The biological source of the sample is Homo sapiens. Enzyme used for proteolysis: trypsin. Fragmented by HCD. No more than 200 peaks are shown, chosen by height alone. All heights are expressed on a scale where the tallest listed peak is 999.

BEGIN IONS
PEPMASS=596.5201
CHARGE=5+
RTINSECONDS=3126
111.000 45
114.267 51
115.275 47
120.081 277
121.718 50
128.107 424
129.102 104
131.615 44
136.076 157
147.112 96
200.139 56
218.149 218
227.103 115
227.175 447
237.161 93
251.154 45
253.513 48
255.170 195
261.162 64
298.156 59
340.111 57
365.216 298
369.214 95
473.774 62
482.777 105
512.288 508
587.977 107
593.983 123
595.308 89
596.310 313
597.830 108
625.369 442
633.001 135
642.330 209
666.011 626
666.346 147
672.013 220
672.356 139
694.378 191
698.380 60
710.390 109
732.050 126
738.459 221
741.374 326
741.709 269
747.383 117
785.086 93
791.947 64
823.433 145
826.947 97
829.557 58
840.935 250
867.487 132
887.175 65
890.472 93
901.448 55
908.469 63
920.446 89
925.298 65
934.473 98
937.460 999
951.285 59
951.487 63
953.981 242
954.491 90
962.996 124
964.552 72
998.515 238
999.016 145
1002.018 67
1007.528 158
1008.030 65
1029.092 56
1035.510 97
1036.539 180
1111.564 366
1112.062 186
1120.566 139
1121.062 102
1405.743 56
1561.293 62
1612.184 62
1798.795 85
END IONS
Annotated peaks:
* 147.11 = y1 +K
* 218.15 = y2 +A
* 365.22 = y3 +F
* 512.29 = y4 +F
* 625.37 = y5 +L
* 738.46 = y6 +L
* 867.49 = y7 +E
* 964.55 = y8 +P
* 482.78 = y8(2+)
* 672.36 = b15(3+)
* 129.10 = y1-H2O
* 200.14 = y2-H2O
* 473.77 = y8-H2O(2+)
* 120.08 = imm F
* 136.08 = imm Y
Proposed peptide: [Carbamyl]-KYLYEIARRHPYFYAPELLFFAK
Reliability: probable, 90%
PTMs: carbamylation on the N-terminus; Elemental formula: C147H208N34O33; Theoretical neutral mass: 2977.5643 Da; Mass error: -0.1 ppm; Protein: Albumin (ALB, P02768); Precursor neutral mass: 2977.564 Da; Order not fixed by the main ion series: K1-A15